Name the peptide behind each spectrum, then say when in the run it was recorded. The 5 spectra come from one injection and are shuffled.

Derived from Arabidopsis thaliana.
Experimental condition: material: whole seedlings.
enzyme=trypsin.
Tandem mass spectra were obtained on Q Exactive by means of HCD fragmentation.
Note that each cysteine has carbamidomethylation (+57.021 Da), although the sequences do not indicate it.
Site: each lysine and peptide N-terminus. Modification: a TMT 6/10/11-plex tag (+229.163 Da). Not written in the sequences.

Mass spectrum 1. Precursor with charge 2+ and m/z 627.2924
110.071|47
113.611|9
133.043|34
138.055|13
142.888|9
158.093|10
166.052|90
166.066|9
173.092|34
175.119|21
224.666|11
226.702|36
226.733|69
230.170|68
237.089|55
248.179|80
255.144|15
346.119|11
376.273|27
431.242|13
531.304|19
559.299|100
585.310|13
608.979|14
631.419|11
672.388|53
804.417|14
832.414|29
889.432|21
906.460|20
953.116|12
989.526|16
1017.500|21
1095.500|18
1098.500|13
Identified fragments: 166.052 -> y1 | 237.089 -> y2 | 431.242 -> b2 | 559.299 -> b3 | 672.388 -> b4 | 832.414 -> b5 | 889.432 -> b6 | 1017.500 -> b7 | 173.092 -> y2-CH4SO | 531.304 -> a3 | 804.417 -> a5 | 346.119 -> int(CGQ) | 133.043 -> imm. C(cam) | 230.170 -> cleaved tag
Sequences that fit: {"NSQLCGQAM[Oxidation]": "99%"}
tR = 8.0 min

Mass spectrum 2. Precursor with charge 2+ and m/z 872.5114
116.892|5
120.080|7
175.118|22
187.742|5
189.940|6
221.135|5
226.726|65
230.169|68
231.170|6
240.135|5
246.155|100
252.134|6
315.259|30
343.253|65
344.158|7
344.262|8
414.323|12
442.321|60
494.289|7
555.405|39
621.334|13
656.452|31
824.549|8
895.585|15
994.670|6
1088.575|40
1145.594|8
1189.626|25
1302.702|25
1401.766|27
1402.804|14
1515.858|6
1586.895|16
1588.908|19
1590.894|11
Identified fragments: 175.118 -> y1 | 246.155 -> y2 | 621.334 -> y5 | 1088.575 -> y10 | 1189.626 -> y11 | 1302.702 -> y12 | 1401.766 -> y13 | 343.253 -> b1 | 442.321 -> b2 | 555.405 -> b3 | 656.452 -> b4 | 824.549 -> b6 | 895.585 -> b7 | 344.158 -> y3-NH3 | 315.259 -> a1 | 414.323 -> a2 | 240.135 -> int(PAA) | 120.080 -> imm. F | 230.169 -> cleaved tag | 231.170 -> cleaved tag M+1 | 344.262 -> b1 M+1
Sequences that fit: {"LVLTPAAVEFLN[Deamidated]AR": "98%"}
tR = 49.4 min

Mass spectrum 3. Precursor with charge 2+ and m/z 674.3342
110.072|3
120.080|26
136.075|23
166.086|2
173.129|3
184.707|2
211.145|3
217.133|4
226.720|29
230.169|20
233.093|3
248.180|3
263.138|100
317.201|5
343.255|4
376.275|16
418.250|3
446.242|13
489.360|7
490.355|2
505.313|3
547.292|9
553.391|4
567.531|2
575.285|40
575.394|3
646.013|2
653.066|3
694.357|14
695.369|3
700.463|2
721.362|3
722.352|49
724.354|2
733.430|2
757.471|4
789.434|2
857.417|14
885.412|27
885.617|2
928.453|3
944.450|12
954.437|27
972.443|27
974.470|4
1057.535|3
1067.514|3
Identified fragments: 166.086 -> y1 | 263.138 -> y2 | 317.201 -> b1 | 446.242 -> b2 | 575.285 -> b3 | 722.352 -> b4 | 885.412 -> b5 | 972.443 -> b6 | 954.437 -> b6-H2O | 1067.514 -> b7-H2O | 418.250 -> a2 | 547.292 -> a3 | 694.357 -> a4 | 857.417 -> a5 | 944.450 -> a6 | 211.145 -> int(LP) | 120.080 -> imm. F | 136.075 -> imm. Y | 230.169 -> cleaved tag | 695.369 -> a4 M+1
Sequences that fit: {"SEEFYSLPF": "99%"}
tR = 46.7 min

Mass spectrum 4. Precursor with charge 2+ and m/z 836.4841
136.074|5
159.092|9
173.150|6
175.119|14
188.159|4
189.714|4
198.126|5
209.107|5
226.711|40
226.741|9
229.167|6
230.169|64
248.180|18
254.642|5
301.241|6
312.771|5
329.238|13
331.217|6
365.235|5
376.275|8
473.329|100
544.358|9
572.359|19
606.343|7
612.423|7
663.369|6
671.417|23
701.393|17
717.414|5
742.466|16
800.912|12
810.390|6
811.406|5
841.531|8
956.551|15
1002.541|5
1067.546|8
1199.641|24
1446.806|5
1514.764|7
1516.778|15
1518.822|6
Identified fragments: 376.275 -> y1 | 473.329 -> y2 | 329.238 -> b1 | 572.359 -> b4 | 742.466 -> b6 | 841.531 -> b7 | 956.551 -> b8 | 1199.641 -> b10 | 663.369 -> y11-H2O²⁺ | 301.241 -> a1 | 544.358 -> a4 | 230.169 -> cleaved tag
Sequences that fit: {"VGSVVAVDQDPK": "98%"}
tR = 21.2 min

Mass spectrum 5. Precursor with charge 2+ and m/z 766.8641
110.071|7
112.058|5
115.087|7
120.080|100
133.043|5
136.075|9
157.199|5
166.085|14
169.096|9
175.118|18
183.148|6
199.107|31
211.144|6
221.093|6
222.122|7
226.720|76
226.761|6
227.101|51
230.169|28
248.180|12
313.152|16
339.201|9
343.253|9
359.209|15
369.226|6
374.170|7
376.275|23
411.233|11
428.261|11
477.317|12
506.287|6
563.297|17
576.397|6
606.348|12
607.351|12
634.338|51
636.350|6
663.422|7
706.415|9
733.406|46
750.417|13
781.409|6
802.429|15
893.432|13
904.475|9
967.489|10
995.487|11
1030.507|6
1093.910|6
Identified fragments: 166.085 -> y1 | 313.152 -> y2 | 359.209 -> b1 | 506.287 -> b2 | 563.297 -> b3 | 634.338 -> b4 | 733.406 -> b5 | 893.432 -> b6 | 606.348 -> a4 | 374.170 -> int(PEF) | 120.080 -> imm. F | 133.043 -> imm. C(cam) | 230.169 -> cleaved tag
Sequences that fit: {"EFGAVCTPEFF": "99%"}
tR = 46.4 min